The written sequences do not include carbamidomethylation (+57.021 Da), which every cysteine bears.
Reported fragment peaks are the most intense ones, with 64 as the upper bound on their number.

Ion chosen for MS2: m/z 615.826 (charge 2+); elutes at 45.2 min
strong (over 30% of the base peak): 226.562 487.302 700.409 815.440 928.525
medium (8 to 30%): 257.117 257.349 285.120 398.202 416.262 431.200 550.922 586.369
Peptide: GSGTLDNVAAGIR
P(correct): 99%
Runners-up: none in contention
PTMs: none
Monoisotopic mass: 1229.6364 Da
Matched intensity: 69%
Order not fixed by the main ion series: G1-T4, A10-R13
Explained peaks:
ion	m/z
b4-18	285.12
b5-18	398.20
y4	416.26
y5	487.30
y6	586.37
y7	700.41
y8	815.44
y9	928.53

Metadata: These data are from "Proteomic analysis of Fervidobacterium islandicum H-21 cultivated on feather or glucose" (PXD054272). The sample derives from Fervidobacterium islandicum. The sample: strain: H-21; genome: CP126499. Digestion enzyme: trypsin. Data were collected on Orbitrap Exploris 480.